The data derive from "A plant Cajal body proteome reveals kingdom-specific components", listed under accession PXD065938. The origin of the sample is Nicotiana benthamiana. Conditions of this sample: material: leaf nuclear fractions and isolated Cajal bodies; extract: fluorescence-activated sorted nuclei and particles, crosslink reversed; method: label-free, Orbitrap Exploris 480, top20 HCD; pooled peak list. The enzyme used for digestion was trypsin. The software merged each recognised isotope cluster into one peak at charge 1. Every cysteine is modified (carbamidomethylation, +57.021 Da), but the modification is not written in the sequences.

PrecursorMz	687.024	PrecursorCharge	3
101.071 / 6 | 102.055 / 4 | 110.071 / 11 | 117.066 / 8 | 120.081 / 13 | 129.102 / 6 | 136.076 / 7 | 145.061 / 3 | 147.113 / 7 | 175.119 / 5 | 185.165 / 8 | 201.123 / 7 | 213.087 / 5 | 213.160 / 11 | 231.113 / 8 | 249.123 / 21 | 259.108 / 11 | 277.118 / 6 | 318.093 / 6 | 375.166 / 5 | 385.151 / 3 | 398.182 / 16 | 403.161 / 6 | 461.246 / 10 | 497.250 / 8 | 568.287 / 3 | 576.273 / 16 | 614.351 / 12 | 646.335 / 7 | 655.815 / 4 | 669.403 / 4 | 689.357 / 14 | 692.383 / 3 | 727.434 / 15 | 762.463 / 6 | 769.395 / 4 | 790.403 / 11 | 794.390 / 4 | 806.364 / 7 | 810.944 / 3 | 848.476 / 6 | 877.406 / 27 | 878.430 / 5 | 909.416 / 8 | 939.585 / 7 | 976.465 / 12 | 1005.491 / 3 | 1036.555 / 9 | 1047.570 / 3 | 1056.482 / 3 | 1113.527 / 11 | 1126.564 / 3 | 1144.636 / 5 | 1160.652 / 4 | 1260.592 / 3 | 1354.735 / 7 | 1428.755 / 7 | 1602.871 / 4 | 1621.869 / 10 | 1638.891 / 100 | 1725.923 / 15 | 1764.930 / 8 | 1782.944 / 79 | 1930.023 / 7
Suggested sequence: EFGSPIRPVAQSTLDQASR (firm, 99%)
Formula: C88H143N27O30; Calculated mass: 2058.0494 Da; Share of listed intensity explained: 57%; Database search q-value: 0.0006; Neutral mass: 2058.050 Da; Order not shown by the fragments: P5-I6, R7-A10, Q11-S12, Q16-S18
Fragment matches: {"101.071": "imm. Q", "102.055": "a1", "117.066": "internal GS-CO", "120.081": "imm. F", "145.061": "internal GS", "175.119": "y1", "249.123": "a2", "259.108": "b2-H2O", "277.118": "b2", "403.161": "b4-H2O", "461.246": "y4", "576.273": "y5", "689.357": "y6", "769.395": "b7-H2O", "790.403": "y7", "810.944": "y15-H2O^2", "1005.491": "y9", "1036.555": "b10-H2O", "1428.755": "y13", "1621.869": "y15-NH3", "1638.891": "y15", "1725.923": "y16", "1764.930": "y17-H2O", "1782.944": "y17", "1930.023": "y18"}